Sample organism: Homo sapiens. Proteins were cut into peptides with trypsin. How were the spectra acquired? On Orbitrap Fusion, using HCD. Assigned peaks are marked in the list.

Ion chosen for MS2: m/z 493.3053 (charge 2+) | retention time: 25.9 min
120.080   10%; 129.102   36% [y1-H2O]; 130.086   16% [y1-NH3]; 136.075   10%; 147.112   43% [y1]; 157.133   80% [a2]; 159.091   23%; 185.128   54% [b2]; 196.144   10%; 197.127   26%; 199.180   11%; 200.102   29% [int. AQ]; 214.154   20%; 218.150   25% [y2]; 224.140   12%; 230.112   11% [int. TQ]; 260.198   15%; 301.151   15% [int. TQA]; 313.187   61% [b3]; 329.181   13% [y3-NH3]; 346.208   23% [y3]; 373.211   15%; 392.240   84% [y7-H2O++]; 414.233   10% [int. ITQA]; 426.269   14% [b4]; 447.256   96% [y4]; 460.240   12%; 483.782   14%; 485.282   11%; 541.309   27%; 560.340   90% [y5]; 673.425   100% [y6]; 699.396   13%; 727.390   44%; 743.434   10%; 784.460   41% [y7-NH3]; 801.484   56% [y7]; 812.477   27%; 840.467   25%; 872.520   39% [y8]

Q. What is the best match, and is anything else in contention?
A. LAQLITQAK - 0.99

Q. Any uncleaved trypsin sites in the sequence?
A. None present.

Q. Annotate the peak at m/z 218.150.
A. m/z 218.150 = y2; the last 2 residues (AK), charge 1+.